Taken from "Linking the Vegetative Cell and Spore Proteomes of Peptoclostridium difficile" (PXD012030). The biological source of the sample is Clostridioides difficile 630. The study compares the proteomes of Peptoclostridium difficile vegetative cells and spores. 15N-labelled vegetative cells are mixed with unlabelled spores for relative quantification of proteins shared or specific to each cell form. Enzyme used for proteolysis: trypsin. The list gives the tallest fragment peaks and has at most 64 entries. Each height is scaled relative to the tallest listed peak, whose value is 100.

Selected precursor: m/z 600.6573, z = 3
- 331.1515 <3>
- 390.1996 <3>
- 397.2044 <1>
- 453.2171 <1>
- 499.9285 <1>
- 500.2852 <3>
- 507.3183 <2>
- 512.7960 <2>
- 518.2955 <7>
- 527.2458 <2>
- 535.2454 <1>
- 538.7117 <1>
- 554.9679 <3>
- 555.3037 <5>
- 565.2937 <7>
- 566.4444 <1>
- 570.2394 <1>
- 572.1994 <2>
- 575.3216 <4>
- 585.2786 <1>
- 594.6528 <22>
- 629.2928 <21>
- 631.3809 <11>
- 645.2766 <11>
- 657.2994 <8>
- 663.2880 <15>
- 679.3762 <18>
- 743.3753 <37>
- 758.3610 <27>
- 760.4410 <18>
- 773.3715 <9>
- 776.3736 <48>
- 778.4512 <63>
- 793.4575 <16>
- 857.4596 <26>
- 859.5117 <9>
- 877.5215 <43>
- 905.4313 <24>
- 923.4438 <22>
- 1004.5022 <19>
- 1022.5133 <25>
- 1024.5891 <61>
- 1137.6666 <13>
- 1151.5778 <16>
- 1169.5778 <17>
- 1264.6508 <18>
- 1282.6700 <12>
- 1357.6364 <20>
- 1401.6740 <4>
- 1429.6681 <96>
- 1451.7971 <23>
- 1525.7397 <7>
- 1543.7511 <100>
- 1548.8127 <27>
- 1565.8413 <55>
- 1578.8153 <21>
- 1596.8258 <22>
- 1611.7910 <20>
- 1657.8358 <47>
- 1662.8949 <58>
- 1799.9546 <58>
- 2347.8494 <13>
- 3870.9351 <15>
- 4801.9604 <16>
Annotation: b3-H2O = 331.1515; y4 = 390.1996; b8-H2O++ = 453.2171; y5-H2O = 500.2852; y9++ = 512.7960; y5 = 518.2955; y15+++ = 554.9679; y15+++ iso1 = 555.3037; p-H2O+++ = 594.6528; y6 = 631.3809; b6-H2O = 645.2766; b6 = 663.2880; b7-H2O = 758.3610; y7-H2O = 760.4410; b7 = 776.3736; y7 = 778.4512; y8-H2O = 859.5117; y8 = 877.5215; b8-H2O = 905.4313; b8 = 923.4438; b9-H2O = 1004.5022; b9 = 1022.5133; y9 = 1024.5891; y10 = 1137.6666; b10-H2O = 1151.5778; b10 = 1169.5778; b11-H2O = 1264.6508; b11 = 1282.6700; y13 = 1451.7971; y14-NH3 = 1548.8127; y14 = 1565.8413; b14-H2O = 1578.8153; b14 = 1596.8258; y15 = 1662.8949; p = 1799.9546
Peptide: HPNGEQIFVFLKGEGK, almost certain
Modified residues: none; Formula: C83H126N22O23; Calculated mass: 1798.9366 Da; Precursor mass error: +7.5 ppm; Intensity explained: 61%; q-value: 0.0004; From protein: Cupin type-2 domain-containing protein (CD630_18800, Q187J3); Location: 50-65; Organism: Clostridioides difficile; Measured neutral mass: 1798.950 Da; Order not shown by the fragments: G4-Q6, G13-E14, G15-K16